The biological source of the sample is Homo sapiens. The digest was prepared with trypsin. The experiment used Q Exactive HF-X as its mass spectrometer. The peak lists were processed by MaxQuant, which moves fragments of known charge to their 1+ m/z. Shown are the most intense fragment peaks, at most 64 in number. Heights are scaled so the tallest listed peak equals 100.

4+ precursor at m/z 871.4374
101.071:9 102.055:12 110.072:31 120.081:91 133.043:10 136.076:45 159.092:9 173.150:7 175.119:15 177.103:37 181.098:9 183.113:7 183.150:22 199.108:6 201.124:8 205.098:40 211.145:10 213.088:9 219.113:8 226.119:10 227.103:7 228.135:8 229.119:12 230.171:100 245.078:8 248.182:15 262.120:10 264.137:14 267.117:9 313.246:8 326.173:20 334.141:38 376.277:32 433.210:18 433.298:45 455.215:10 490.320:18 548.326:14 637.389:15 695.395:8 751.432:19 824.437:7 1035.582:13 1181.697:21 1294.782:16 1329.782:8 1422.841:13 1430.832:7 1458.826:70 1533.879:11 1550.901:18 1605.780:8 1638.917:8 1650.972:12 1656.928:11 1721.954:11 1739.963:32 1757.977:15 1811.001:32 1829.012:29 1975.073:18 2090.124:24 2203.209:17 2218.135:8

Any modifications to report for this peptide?
Yes, the peptide has carbamidomethylation on C15, a TMT 6/10/11-plex tag on K20 and a TMT 6/10/11-plex tag on K25.

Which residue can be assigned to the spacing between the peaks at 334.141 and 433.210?
The observed gap, 99.069, agrees with the residue mass of valine (V), 99.068.

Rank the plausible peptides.
GFEVVYMTEPIDEYC[+57.0215]VQQLK[+229.1629]EFDGK[+229.1629]
Posterior probability: 99%

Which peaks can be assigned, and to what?
- imm Q, 101.071
- imm E, 102.055
- imm F, 120.081
- imm C(cam), 133.043
- imm Y, 136.076
- a2, 177.103
- b2, 205.098
- cleaved tag, 230.171
- internal-PID, 326.173
- b3, 334.141
- y1, 376.277
- b4, 433.210
- y2, 433.298
- internal-EPID, 455.215
- y3, 548.326
- y4, 695.395
- y5, 824.437
- y6, 1181.697
- y7, 1294.782
- y8, 1422.841
- y9-NH3, 1533.879
- y9, 1550.901

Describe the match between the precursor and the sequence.
The calculated value is m/z 871.4371, and the resulting error is +0.4 ppm.